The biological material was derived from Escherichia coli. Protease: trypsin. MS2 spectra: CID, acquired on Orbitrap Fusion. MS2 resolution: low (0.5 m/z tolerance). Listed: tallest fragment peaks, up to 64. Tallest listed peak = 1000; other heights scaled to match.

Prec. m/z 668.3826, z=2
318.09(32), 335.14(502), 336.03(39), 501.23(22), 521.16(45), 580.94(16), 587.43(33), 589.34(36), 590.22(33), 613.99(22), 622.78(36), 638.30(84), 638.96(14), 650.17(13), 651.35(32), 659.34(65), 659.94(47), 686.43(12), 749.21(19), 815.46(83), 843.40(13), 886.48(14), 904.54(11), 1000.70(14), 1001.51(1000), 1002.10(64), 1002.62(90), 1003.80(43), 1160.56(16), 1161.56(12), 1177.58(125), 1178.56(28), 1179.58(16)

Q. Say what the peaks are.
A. {"335.14": "y2 +C[+57.0215]R", "521.16": "y4 +AD", "587.43": "b1 +[+229.1629]-K[+229.1629]", "686.43": "b2 +V", "815.46": "b3 +E", "886.48": "b4 +A", "1001.51": "b5 +D", "501.23": "b5^2", "318.09": "y2-NH3", "659.34": "precursor-H2O^2"}

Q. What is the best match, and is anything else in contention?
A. {"[+229.1629]-K[+229.1629]VEADC[+57.0215]R": 0.99}

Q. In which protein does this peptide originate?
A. Large ribosomal subunit protein uL2 (rplB, P60424), residues 183 to 189.